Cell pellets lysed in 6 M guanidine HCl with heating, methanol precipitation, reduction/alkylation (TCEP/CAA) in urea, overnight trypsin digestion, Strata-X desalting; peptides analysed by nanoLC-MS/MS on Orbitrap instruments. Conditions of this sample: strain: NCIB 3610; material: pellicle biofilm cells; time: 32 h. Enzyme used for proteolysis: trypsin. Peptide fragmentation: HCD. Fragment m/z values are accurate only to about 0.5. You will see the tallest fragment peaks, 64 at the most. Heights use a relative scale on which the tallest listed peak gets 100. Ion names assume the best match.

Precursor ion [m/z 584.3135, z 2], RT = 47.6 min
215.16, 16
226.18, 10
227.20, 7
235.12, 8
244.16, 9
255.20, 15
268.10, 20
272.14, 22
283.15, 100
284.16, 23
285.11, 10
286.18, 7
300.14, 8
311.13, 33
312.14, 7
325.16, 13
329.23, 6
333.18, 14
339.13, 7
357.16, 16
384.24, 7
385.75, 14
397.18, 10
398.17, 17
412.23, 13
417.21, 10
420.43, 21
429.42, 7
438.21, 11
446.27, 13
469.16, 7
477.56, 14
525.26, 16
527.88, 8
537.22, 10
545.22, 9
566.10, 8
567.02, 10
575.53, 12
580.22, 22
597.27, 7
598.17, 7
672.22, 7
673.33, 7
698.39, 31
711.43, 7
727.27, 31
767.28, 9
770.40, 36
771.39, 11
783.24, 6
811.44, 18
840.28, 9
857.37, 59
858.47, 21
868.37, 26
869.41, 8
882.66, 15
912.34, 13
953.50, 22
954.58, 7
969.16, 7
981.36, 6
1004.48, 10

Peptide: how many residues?
It has 9 residues.

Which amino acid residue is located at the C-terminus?
K (lysine).

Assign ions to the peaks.
a2 (283.15); b2 (311.13); y2 (333.18); y6++ (385.75); b3 (398.17); y3 (446.27); y4 (545.22); p-H2O++ (575.53); y5 (673.33); y6 (770.40); y6 isotope (771.39); y7 (857.37); y7 isotope (858.47); y8 or b8-NH3 (1004.48)

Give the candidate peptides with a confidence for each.
YFSPQVLWK (confidence 99%)